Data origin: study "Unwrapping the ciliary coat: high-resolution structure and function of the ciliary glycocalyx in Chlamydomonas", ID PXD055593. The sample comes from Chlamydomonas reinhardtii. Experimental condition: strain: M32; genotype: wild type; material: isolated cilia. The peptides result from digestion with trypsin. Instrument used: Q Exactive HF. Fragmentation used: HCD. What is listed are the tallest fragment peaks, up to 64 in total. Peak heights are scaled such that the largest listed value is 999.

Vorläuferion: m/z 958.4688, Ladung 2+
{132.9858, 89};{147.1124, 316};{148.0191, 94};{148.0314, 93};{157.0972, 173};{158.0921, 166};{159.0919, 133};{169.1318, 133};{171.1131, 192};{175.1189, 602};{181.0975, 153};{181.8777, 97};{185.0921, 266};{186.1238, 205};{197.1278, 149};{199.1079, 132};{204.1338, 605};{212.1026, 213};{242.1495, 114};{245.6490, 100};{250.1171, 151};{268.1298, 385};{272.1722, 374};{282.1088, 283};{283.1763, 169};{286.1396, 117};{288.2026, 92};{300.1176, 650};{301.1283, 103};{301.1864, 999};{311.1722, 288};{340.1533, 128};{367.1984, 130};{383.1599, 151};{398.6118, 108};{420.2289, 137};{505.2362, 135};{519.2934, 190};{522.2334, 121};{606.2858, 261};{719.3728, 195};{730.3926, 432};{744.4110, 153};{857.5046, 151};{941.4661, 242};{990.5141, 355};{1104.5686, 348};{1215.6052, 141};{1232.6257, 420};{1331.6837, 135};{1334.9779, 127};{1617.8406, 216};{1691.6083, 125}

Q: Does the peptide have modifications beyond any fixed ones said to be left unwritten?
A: No, none to report.

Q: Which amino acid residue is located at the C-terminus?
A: Arginine, i.e. R.

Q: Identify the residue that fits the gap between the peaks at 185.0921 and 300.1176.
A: The gap is 115.0255, which matches aspartate (D), residue mass 115.0269.

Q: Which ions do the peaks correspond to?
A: 157.0972 a2, 158.0921 y1-NH3, 175.1189 y1, 185.0921 b2, 268.1298 PTS-H2O internal, 282.1088 b3-H2O, 286.1396 PTS internal, 300.1176 b3, 505.2362 y4, 606.2858 y5, 719.3728 y6, 990.5141 y9, 1104.5686 y10, 1215.6052 y11-NH3, 1232.6257 y11, 1331.6837 y12

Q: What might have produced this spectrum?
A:
  PSDPTSVQNGTILTNSER	99%

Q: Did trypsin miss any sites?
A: There are none.

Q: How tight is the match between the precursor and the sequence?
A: That is an error of -2.7 ppm, since the calculated m/z is 958.4714.

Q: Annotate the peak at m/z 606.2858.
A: The peak at m/z 606.2858 belongs to y5, i.e. the last 5 residues (TNSER), charge 1+.